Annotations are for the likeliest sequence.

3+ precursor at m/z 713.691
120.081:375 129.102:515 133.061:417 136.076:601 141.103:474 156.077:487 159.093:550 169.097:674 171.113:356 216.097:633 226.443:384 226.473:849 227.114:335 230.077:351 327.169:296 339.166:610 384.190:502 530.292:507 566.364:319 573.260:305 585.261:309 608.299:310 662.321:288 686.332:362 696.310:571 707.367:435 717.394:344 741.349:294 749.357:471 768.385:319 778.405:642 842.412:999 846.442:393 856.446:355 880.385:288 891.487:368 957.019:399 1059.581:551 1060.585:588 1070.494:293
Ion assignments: 156.077 [y1]; 227.114 [y2]; 741.349 [y7]; 842.412 [y8]; 1070.494 [y10]; 216.097 [b2]; 573.260 [b5]; 686.332 [b6]; 856.446 [b8]; 768.385 [b7-NH3]
Possible peptides: {"NTDIEIVAVNDLTDNATLAH": "90%"}
Modifications: none | Matched intensity: 24% | Backbone bonds with an ion: 9 of 19 | Peptide ends: one end was not made by the enzyme | Order taken from the database: N1-T2, D3-E5, V7-A8, V9-N10, D11-L12, D14-L18

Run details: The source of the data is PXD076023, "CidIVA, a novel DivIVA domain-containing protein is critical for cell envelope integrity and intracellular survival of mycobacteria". Enzyme used for proteolysis: trypsin. Precursors were fragmented using HCD; instrument: orbitrap.